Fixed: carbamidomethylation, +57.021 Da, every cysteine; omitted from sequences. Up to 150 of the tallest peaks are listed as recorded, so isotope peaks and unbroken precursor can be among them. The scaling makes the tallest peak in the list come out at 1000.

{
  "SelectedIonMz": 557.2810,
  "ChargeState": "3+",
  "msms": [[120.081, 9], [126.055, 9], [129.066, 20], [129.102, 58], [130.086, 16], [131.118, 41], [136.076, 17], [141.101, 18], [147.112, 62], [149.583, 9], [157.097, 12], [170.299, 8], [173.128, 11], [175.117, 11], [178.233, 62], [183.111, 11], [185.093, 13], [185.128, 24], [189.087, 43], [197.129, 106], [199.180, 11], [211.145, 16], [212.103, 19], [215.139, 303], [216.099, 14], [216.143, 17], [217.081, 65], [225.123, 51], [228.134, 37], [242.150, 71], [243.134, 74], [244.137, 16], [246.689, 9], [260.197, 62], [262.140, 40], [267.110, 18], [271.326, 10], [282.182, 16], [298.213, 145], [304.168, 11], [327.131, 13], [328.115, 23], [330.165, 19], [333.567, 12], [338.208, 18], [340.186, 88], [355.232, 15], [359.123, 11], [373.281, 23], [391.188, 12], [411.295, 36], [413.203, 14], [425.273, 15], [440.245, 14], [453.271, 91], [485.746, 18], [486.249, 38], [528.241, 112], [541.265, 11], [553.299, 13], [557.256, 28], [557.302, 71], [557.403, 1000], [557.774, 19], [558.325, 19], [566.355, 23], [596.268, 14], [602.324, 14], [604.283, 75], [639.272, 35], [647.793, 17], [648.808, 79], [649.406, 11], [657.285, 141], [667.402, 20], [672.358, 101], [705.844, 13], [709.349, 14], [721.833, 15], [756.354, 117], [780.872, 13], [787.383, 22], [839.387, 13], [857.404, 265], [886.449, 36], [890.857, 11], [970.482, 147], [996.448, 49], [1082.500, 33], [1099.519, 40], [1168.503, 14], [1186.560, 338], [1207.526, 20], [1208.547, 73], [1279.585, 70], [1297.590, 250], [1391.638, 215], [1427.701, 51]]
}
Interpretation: EILQSELTVEHEDK, probability 0.99
Chemical formula: C71H116N18O28
Precursor mass error: +0.3 ppm
Share of listed intensity explained: 46%
Neutral mass: 1668.821 Da
Peak identities:
- 147.11: y1
- 262.14: y2
- 391.19: y3
- 528.24: y4
- 657.29: y5
- 756.35: y6
- 857.40: y7
- 970.48: y8
- 485.75: y8 2+
- 1099.52: y9
- 1186.56: y10
- 1427.70: y12
- 243.13: b2
- 129.10: y1-H2O
- 130.09: y1-NH3
- 639.27: y5-H2O
- 839.39: y7-H2O
- 1082.50: y9-NH3
- 541.27: y9-H2O 2+
- 1297.59: y11-NH3
- 648.81: y11-H2O 2+
- 705.84: y12-NH3 2+
- 225.12: b2-H2O
- 338.21: b3-H2O
- 553.30: b5-H2O
- 215.14: a2
- 189.09: internal-SE-CO
- 216.10: internal-QS
- 217.08: internal-SE
- 242.15: internal-LQ
- 267.11: internal-EH
- 330.17: internal-SEL
- 355.23: internal-ILQ
- 216.14: a2 iso1
- 244.14: b2 iso1

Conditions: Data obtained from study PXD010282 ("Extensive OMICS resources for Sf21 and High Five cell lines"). Species in the dataset: Spodoptera frugiperda and Trichoplusia ni. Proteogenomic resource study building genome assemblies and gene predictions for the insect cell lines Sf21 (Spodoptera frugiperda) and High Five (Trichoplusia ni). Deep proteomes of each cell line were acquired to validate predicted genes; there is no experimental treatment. Sample details: strain: High Five; material: cells; extract: tryptic peptides, high pH reversed-phase prefractionated; method: MaxQuant Andromeda peak list, HCD FTMS. Enzyme: trypsin. The software merged each recognised isotope cluster into one peak at charge 1.